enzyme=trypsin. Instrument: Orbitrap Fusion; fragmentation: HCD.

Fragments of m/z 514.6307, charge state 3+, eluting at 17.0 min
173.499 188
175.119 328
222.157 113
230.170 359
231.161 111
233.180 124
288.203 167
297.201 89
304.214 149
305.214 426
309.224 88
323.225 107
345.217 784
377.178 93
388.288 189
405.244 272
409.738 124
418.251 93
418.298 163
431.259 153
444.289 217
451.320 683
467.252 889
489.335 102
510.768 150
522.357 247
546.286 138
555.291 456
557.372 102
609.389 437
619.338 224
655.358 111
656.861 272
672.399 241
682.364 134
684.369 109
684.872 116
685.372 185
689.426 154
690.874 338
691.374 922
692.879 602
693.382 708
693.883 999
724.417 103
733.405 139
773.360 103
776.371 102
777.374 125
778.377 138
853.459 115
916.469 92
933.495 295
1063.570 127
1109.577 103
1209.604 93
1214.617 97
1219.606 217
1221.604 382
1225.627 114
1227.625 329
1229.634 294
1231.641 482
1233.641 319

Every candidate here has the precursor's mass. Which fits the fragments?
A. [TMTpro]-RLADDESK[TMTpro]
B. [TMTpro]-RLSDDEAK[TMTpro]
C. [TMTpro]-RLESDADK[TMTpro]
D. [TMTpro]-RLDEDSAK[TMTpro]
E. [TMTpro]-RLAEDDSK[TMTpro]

[TMTpro]-RLDEDSAK[TMTpro], option D. The b and y ions that match come to 4 for A, 5 for B, 3 for C, 13 for D and 4 for E.

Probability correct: 99%
Peaks accounted for:
451.32 y1
522.36 y2
609.39 y3
724.42 y4
853.46 y5
231.16 b1^2
689.43 b3
345.22 b3^2
409.74 b4^2
933.50 b5
467.25 b5^2
510.77 b6^2
546.29 b7^2
557.37 b2-NH3
672.40 b3-NH3
916.47 b5-NH3
305.21 intact tag